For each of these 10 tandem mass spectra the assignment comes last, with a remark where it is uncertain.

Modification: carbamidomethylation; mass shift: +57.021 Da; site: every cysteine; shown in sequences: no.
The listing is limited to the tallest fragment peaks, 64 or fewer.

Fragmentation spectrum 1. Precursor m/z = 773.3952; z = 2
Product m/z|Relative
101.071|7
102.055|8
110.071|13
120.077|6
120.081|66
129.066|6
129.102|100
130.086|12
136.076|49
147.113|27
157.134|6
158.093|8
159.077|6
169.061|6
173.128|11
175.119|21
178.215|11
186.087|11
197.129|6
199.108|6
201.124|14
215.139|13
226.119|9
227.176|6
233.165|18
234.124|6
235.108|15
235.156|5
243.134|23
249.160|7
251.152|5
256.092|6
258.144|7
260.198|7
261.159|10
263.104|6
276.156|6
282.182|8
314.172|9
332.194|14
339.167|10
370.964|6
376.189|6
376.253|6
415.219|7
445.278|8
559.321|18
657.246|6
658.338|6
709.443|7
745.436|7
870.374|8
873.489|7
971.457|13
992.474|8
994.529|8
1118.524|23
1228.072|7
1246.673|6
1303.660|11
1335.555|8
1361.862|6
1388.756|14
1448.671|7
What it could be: no peptide assigned

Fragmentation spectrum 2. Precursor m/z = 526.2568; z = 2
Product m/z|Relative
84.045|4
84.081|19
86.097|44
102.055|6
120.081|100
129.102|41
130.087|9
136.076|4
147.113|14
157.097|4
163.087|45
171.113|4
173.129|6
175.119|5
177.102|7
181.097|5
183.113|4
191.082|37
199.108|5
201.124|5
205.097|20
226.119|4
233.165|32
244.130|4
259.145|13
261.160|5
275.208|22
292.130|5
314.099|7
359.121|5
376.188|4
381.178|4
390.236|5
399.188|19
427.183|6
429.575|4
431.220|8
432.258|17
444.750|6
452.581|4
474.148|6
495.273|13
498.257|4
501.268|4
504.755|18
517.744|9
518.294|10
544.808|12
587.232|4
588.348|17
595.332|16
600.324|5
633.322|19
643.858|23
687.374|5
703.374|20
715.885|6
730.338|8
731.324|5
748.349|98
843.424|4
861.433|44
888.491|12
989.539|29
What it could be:
1. [+42.0106]-FIDDQDKK picked at isotope +1: fairly high
Peaks accounted for:
  84.045 imm. Q-17
  84.081 imm. K-17
  86.097 imm. L/I
  120.081 imm. F
  129.102 y1-18
  130.087 y1-17
  147.113 y1
  244.130 internal-DK
  275.208 y2
  359.121 internal-DDQ
  390.236 y3
  431.220 y7^2
  474.148 internal-DDQD
  501.268 y4-17
  518.294 y4
  633.322 y5
  730.338 y6-18
  731.324 y6-17
  748.349 y6
  843.424 y7-18
  861.433 y7

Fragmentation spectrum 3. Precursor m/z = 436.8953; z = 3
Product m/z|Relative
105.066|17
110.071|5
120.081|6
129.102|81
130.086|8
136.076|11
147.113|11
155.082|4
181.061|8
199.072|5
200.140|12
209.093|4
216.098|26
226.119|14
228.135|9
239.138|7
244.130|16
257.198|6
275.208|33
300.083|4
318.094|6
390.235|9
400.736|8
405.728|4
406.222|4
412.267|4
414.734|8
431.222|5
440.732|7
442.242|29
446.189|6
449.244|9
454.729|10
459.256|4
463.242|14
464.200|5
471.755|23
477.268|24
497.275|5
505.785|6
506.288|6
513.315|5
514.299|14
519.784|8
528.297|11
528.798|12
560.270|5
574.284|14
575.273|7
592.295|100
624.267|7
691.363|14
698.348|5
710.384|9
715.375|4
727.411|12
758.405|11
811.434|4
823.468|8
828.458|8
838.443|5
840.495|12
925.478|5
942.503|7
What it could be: unassigned

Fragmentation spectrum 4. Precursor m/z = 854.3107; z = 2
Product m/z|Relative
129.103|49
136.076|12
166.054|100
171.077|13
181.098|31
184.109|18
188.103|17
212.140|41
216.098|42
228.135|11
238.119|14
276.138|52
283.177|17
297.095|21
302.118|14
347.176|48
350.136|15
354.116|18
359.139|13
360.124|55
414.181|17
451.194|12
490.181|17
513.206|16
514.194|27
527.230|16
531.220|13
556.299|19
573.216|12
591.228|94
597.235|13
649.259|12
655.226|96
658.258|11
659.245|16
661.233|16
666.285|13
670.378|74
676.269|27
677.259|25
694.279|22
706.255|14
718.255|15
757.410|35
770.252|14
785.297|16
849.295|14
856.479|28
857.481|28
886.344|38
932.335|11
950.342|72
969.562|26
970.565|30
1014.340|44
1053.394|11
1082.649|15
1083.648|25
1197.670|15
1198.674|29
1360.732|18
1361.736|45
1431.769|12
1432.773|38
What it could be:
1. NTSGGGGYPM[+15.9949]DPGM[+15.9949]GMM[+15.9949]: fairly high
2. NTSGGGGYPM[+15.9949]DPGM[+15.9949]GM[+15.9949]M: very low
Localization is not certain.
Peaks accounted for (first sequence):
  136.076 imm. Y
  166.054 y1
  188.103 a2
  216.098 b2
  297.095 y2
  302.118 internal-PGM[+15.9949]
  354.116 y3
  359.139 internal-PGM[+15.9949]G
  360.124 internal-PM[+15.9949]D
  490.181 internal-PGM[+15.9949]GM
  513.206 b7-18
  514.194 b7-17
  531.220 b7
  591.228 y6-64
  655.226 y6
  661.233 internal-PM[+15.9949]DPGM[+15.9949]
  666.285 a8
  676.269 b8-18
  677.259 b8-17
  694.279 b8
  706.255 y7-64
  770.252 y7
  950.342 y9-64
  1014.340 y9
  1053.394 b11

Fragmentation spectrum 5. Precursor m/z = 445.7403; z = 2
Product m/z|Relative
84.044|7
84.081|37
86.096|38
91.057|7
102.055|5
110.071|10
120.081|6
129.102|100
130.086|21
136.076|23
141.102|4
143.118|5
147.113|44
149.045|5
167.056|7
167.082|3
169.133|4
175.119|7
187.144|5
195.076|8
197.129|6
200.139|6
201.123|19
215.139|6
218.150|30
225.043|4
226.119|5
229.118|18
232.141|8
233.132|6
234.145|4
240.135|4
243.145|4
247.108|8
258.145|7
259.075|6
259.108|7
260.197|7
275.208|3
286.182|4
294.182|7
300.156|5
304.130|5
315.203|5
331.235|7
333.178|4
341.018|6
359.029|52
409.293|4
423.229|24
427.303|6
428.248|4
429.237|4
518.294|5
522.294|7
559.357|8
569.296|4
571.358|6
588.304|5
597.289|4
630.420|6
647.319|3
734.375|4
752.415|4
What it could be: none found

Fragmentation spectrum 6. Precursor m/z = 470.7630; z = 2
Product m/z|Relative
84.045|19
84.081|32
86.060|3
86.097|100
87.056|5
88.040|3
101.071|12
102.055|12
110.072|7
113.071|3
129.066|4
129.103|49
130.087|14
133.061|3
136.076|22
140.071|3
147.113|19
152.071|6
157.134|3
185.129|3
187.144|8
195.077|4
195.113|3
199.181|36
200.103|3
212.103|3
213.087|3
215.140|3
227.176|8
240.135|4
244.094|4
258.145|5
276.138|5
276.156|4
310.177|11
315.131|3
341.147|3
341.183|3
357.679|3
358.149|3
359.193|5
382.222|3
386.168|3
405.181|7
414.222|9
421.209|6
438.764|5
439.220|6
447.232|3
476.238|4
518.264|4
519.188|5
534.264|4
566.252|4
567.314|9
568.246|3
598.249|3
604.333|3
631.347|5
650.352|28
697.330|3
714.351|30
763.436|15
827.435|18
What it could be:
1. IIM[+15.9949]KEYK: high
Peaks accounted for:
  84.045 imm. E-18
  84.081 imm. K-17
  86.097 imm. L/I
  102.055 imm. E
  129.103 y1-18
  130.087 y1-17
  136.076 imm. Y
  147.113 y1
  199.181 a2
  227.176 b2
  240.135 internal-KE-18
  258.145 internal-KE
  276.138 internal-M[+15.9949]K
  310.177 y2
  357.679 y5^2
  382.222 y6-64^2
  405.181 internal-M[+15.9949]KE
  414.222 y6^2
  421.209 y3-18
  438.764 parent-64^2
  439.220 y3
  518.264 internal-IM[+15.9949]KE
  567.314 y4
  568.246 internal-M[+15.9949]KEY
  631.347 b5
  650.352 y5-64
  697.330 y5-17
  714.351 y5
  763.436 y6-64
  827.435 y6

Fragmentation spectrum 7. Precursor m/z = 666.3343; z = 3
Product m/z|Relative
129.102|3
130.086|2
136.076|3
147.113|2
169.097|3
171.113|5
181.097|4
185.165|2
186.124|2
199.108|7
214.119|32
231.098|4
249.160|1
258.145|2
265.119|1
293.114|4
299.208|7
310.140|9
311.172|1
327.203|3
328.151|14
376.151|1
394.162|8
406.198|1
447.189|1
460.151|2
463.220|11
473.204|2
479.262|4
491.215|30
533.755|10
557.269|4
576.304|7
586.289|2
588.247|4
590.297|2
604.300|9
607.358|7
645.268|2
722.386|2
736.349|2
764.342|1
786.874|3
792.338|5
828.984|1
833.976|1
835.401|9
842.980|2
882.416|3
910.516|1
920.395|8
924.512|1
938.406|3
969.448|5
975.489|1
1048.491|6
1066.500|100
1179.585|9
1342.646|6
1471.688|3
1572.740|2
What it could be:
1. GGVIPTEYIPSCDKGFQK picked at isotope +1: high
Peaks accounted for:
  129.102 y1-18
  130.086 y1-17
  136.076 imm. Y
  147.113 y1
  171.113 internal-PT-28
  181.097 internal-PT-18
  186.124 a3
  199.108 internal-PT
  214.119 b3
  231.098 internal-TE
  258.145 y2-17
  265.119 internal-EY-28
  293.114 internal-EY
  299.208 a4
  310.140 internal-PTE-18
  327.203 b4
  328.151 internal-PTE
  376.151 internal-TEY-18
  394.162 internal-TEY
  406.198 internal-EYI
  460.151 internal-PSCD
  479.262 y4
  491.215 internal-PTEY
  533.755 y9^2
  588.247 internal-PSCDK
  590.297 y10^2
  604.300 internal-PTEYI
  607.358 y5
  645.268 internal-PSCDKG
  722.386 y6
  736.349 y12^2
  786.874 y13^2
  835.401 y14^2
  882.416 y7
  969.448 y8
  1048.491 y9-18
  1066.500 y9
  1179.585 y10
  1342.646 y11
  1471.688 y12
  1572.740 y13

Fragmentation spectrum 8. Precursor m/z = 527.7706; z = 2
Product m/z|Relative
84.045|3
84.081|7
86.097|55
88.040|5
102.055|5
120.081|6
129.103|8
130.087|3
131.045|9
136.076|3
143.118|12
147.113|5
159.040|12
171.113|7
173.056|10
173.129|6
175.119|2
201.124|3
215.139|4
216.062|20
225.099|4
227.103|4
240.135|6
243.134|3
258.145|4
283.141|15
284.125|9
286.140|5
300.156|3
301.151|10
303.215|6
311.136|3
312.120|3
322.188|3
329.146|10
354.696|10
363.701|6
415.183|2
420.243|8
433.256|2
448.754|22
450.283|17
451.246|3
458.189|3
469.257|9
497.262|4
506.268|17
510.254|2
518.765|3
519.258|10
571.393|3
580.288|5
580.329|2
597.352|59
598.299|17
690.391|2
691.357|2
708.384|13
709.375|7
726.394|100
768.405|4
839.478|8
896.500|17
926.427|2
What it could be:
1. [+42.0106]-DGLEFFRK picked at isotope +1: high
Peaks accounted for:
  84.045 imm. E-18
  84.081 imm. K-17
  86.097 imm. L/I
  88.040 imm. D
  102.055 imm. E
  120.081 imm. F
  129.103 y1-18
  130.087 y1-17
  143.118 internal-GL-28
  147.113 y1
  171.113 internal-GL
  215.139 internal-LE-28
  243.134 internal-LE
  300.156 a3
  303.215 y2
  354.696 y5-18^2
  363.701 y5^2
  420.243 y6^2
  433.256 y3-17
  448.754 y7^2
  450.283 y3
  451.246 internal-FFR
  580.288 internal-EFFR
  580.329 y4-17
  597.352 y4
  708.384 y5-18
  709.375 y5-17
  726.394 y5
  839.478 y6
  896.500 y7

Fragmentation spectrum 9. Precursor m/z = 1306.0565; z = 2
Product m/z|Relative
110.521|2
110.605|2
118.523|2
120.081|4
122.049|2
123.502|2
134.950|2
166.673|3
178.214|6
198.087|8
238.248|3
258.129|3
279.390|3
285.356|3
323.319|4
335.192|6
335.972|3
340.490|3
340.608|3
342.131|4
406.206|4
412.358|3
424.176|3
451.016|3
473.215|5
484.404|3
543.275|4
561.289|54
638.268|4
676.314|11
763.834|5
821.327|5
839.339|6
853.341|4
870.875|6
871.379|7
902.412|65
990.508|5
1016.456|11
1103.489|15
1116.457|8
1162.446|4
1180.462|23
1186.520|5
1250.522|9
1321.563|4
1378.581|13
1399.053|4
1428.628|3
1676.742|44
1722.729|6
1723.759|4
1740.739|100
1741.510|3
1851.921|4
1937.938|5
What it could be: unidentified

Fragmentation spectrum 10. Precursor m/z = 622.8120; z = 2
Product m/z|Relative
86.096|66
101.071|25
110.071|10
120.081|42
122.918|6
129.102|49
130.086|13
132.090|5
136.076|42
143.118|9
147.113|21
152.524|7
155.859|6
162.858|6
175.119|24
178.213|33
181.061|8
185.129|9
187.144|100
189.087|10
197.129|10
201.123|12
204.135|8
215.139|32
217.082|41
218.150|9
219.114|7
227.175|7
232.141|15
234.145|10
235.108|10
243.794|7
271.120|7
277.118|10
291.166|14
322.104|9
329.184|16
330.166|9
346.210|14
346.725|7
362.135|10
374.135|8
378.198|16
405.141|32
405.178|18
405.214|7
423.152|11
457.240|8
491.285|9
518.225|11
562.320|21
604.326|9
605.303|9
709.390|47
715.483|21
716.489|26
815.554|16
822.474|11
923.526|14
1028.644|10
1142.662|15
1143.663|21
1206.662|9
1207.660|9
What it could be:
1. [+42.0106]-DYTIFALSSGK picked at isotope +1: fairly high
Peaks accounted for:
  86.096 imm. L/I
  120.081 imm. F
  129.102 y1-18
  130.086 y1-17
  136.076 imm. Y
  147.113 y1
  204.135 y2
  291.166 y3
  378.198 y4
  491.285 y5
  562.320 y6
  709.390 y7
  822.474 y8
  923.526 y9

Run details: The analysed material came from Borreliella burgdorferi. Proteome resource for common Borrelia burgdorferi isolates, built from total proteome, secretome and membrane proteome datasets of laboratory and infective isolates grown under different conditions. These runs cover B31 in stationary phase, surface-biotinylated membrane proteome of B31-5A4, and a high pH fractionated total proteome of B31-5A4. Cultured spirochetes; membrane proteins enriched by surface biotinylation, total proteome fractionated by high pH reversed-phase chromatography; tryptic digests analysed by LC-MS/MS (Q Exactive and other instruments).